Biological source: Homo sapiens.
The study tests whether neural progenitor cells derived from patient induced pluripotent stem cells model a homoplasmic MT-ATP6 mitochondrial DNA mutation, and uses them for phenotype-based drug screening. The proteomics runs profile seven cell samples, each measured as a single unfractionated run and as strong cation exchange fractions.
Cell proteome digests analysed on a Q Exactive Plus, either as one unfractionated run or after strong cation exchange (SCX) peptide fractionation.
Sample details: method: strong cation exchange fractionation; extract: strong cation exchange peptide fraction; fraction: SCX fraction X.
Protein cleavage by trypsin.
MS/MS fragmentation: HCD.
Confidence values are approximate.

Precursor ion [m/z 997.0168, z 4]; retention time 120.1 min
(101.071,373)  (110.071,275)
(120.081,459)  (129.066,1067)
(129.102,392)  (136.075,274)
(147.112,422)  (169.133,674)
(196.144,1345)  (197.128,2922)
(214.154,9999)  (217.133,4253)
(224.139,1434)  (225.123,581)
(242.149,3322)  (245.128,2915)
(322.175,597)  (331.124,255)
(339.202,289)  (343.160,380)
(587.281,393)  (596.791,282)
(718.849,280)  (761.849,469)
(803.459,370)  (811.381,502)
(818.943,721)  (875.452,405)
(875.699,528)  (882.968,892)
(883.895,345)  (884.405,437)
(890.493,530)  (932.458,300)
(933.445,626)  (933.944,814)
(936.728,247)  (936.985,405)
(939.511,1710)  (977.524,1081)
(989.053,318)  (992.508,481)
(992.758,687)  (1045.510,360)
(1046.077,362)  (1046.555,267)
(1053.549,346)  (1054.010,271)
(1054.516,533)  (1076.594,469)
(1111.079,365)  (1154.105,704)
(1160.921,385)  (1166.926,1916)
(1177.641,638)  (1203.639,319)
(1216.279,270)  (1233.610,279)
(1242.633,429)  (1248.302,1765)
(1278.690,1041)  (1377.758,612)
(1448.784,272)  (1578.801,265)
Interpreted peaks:
147.112  y1 +K
803.459  y7
890.493  y8 +S
977.524  y9 +S
1076.594  y10 +V
1177.641  y11 +T
1278.690  y12 +T
1377.758  y13 +V
1448.784  y14 +A
818.943  y16^2+ +ST
882.968  y17^2+ +Q
939.511  y18^2+ +I
989.053  y19^2+ +V
1154.105  y22^2+ +SEN
1203.639  y23^2+ +V
875.452  y25^3+ +SM
1166.926  y34^3+
1248.302  y36^3+ +PF
242.149  b2 +QI
339.202  b3 +P
1054.010  b20^2+
129.102  y1-H2O
224.139  b2-H2O
225.123  b2-NH3
322.175  b3-NH3
1045.510  b20-NH3^2+
101.071  a1
214.154  a2
992.508  parent-NH3^4+
217.133  int. PF-CO
245.128  int. PF
331.124  int. SEN
343.160  int. ENV
587.281  int. PFPSGT
110.071  imm. H
120.081  imm. F
992.758  parent-NH3^4+ 13C
1054.516  b20^2+ 13C
Best hit: QIPFPSGTPLHANSMVSENVIQSTAVTTVSSGTKEQIK with an M+1 precursor (90%)
Modified residues: none
Molecular formula: C172H283N47O59S
Calculated mass: 3983.0310 Da
Intensity explained: 75%
Neutral mass: 3984.038 Da (M+1 peak)
Residues the ladder does not order: Q1-I2, P5-N13, S14-M15, S17-N19, S23-T24, G32-I37